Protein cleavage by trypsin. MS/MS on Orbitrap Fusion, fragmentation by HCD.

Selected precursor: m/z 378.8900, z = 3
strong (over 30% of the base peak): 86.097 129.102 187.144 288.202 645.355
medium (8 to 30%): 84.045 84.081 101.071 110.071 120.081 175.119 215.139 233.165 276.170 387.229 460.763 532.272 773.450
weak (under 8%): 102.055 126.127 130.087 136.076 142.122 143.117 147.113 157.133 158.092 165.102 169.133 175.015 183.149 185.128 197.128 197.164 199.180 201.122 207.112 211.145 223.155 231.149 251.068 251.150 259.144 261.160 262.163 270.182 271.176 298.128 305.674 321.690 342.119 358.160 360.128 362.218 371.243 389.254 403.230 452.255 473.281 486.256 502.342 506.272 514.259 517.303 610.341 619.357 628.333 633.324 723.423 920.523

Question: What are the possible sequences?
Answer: TLFKLEDLR 99%

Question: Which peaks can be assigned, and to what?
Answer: imm E-18 (84.045); imm K-17 (84.081); imm L/I (86.097); imm E (102.055); imm F (120.081); y1-17 (158.092); y1 (175.119); a2 (187.144); b2-18 (197.128); b2 (215.139); LF-28 internal (233.165); LF internal (261.160); y2-17 (271.176); FK internal (276.170); y2 (288.202); LED internal (358.160); y6(2+) (387.229); LFK internal (389.254); y3 (403.230); y7(2+) (460.763); KLED internal (486.256); y4-18 (514.259); y8(2+) (517.303); y4 (532.272); y5-17 (628.333); y5 (645.355); y6 (773.450); y7 (920.523)

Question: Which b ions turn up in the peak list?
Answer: b2.

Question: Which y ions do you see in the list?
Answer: y1, y2, y3, y4, y5, y6, y7 and y8.

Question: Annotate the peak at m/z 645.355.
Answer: The annotation at m/z 645.355 is y5, which stands for the last 5 residues (LEDLR), charge 1+.